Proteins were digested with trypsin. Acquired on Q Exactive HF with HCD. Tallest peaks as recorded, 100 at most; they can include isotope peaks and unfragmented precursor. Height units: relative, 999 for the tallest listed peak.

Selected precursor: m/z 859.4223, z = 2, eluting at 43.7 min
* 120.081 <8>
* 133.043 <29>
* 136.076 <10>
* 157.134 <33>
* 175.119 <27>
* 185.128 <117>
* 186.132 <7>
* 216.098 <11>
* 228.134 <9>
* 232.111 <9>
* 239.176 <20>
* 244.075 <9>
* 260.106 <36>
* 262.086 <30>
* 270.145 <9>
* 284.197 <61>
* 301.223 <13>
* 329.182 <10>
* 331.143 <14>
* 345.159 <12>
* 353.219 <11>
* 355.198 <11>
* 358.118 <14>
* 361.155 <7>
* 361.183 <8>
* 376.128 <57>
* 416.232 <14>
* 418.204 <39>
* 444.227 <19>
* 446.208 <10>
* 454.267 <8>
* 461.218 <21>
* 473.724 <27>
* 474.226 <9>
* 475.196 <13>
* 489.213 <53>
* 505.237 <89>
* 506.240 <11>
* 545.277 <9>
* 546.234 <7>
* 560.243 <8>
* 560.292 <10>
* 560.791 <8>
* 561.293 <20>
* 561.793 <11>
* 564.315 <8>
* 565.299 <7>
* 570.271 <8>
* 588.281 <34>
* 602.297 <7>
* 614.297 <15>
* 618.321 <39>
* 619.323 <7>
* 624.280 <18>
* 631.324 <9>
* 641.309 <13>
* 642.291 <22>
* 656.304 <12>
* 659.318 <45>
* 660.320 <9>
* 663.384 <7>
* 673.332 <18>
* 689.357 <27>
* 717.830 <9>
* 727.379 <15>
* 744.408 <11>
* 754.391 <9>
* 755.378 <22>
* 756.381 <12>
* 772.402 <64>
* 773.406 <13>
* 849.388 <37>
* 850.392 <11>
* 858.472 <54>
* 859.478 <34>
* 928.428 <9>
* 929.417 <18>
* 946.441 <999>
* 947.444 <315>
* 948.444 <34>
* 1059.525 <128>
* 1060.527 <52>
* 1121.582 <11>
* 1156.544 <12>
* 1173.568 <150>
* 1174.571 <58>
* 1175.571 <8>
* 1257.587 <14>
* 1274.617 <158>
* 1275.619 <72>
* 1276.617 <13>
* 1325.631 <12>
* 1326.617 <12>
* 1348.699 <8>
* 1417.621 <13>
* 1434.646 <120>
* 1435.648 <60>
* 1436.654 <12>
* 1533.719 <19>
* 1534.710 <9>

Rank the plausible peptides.
LAVC(+57.02)TNLPC(+57.02)ALSGGER - 99%

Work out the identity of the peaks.
y1 175.12, y3 361.18, y4 418.20, y5 505.24, y6 618.32, y7 689.36, y8 849.39, y9 946.44, y9^2+ 473.72, y10 1059.53, y11 1173.57, y12 1274.62, y13 1434.65, y13^2+ 717.83, y14 1533.72, b2 185.13, b3 284.20, b4 444.23, b5 545.28, b6 659.32, b7 772.40, y9-H2O 928.43, y9-NH3 929.42, y11-NH3 1156.54, y12-NH3 1257.59, y13-NH3 1417.62, b6-H2O 641.31, b6-NH3 642.29, b7-H2O 754.39, b7-NH3 755.38, a2 157.13, a4 416.23, a6 631.32, a7 744.41, internal TN 216.10, internal NL 228.13, internal VC(+57.02)-CO 232.11, internal C(+57.02)T-H2O 244.08, internal VC(+57.02) 260.11, internal C(+57.02)T 262.09, internal TNL 329.18, internal AVC(+57.02) 331.14, internal C(+57.02)AL 345.16, internal C(+57.02)TN-H2O 358.12, internal VC(+57.02)T 361.16, internal C(+57.02)TN 376.13, internal VC(+57.02)TN 475.20, internal C(+57.02)TNL 489.21, imm. C(cam) 133.04, b2 isotope 186.13, y9^2+ isotope 474.23, y5 isotope 506.24, y6 isotope 619.32, b6 isotope 660.32, b7-NH3 isotope 756.38, b7 isotope 773.41, y8 isotope 850.39, y9 isotope 947.44, y9 2nd isotope 948.44, y10 isotope 1060.53, y11 isotope 1174.57, y11 2nd isotope 1175.57, y12 isotope 1275.62, y12 2nd isotope 1276.62, y13 isotope 1435.65, y13 2nd isotope 1436.65, y14 isotope 1534.71

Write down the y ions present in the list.
y1, y3, y4, y5, y6, y7, y8, y9, y10, y11, y12, y13 and y14.